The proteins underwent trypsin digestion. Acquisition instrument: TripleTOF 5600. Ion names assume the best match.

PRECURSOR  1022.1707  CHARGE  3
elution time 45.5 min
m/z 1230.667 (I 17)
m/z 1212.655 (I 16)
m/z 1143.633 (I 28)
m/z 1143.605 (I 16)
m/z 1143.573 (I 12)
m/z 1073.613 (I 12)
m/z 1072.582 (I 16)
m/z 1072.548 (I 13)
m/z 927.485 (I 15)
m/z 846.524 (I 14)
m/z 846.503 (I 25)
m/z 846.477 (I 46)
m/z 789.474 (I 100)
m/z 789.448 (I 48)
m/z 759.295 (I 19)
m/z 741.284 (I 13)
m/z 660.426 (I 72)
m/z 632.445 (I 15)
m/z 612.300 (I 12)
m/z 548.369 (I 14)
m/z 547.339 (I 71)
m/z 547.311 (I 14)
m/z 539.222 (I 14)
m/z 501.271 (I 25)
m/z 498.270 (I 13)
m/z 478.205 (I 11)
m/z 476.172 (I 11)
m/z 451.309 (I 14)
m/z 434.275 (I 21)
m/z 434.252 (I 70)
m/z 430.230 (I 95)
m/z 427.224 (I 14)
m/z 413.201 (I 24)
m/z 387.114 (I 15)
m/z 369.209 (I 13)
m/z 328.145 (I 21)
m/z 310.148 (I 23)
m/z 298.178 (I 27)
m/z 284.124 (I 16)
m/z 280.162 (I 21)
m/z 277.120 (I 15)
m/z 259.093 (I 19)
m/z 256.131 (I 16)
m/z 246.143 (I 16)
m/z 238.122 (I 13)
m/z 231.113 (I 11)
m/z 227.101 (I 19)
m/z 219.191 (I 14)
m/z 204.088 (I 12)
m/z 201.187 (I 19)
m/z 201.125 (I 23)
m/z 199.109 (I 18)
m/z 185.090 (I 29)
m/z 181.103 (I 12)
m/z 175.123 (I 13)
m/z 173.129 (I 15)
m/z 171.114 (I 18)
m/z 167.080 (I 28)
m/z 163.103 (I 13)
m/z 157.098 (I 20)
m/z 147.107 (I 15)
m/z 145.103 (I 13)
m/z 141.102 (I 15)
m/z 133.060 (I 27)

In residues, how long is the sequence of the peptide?
Length: 26 residues.

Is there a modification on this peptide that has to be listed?
Reportable modification: yes; an iTRAQ 8-plex tag on the N-terminus.

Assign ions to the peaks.
y1 133.06
PS-CO internal 157.10
PS-H2O internal 167.08
VA internal 171.11
SL-CO internal 173.13
PS internal 185.09
PT internal 199.11
SL internal 201.13
PE internal 227.10
y2 246.14
APS internal 256.13
FE internal 277.12
EGP internal 284.12
PSL internal 298.18
y4-NH3 413.20
y4 430.23
b1 434.25
y5 501.27
b2 547.34
b3 660.43
b4 789.47
b5 846.48
y9 927.49
b7 1072.58
b8 1143.63
b9-H2O 1212.66
b9 1230.67

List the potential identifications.
[iTRAQ8plex]-ELLEGPEASDSDIFESNPTEVAPSLN
Confidence in the match: 98%

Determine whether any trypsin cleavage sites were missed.
No, none.

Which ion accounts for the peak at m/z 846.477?
The signal at m/z 846.477 is annotated b5: the first 5 residues (ELLEG), charge 1+.